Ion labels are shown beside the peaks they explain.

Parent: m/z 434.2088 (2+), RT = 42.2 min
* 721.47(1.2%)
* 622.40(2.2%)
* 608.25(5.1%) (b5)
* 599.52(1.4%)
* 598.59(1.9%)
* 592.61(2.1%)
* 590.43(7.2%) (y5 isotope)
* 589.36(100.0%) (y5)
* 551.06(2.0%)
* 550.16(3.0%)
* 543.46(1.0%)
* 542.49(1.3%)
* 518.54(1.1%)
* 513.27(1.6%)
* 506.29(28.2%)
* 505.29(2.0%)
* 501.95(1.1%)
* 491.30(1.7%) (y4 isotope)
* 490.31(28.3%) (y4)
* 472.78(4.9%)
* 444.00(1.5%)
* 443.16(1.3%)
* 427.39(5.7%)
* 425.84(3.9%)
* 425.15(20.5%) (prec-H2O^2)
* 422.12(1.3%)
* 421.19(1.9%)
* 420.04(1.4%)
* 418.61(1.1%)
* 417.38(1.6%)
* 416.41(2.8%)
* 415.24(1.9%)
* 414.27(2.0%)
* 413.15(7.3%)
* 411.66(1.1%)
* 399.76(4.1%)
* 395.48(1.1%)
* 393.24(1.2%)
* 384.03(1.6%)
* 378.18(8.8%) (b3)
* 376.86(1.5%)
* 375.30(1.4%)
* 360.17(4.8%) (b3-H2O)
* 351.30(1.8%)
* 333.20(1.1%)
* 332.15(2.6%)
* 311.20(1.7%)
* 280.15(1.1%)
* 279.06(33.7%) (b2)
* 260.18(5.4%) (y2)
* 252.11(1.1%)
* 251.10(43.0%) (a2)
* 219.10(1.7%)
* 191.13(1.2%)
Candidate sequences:
* DYVDDLK - 0.99
Modifications: none
Elemental formula: C38H58N8O15
Calculated monoisotopic mass: 866.4022 Da
Cleavages seen: 3 of 6
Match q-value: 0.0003
Species: Clostridioides difficile
Measured neutral mass: 866.403 Da

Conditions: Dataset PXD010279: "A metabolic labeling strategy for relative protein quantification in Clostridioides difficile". The origin of the sample is Clostridioides difficile 630. Recorded for this sample: strain: 630Δerm; material: cells; extract: cytosolic protein fraction; medium: brain heart infusion (BHI) complex medium; time: late exponential phase; internal standard: 15N-labelled cells grown on 15N-CDCM. The proteins had been digested by trypsin. Precursors were fragmented using CID; instrument: LTQ Orbitrap Velos. Fragments were measured at unit resolution, so match them within 0.5 m/z.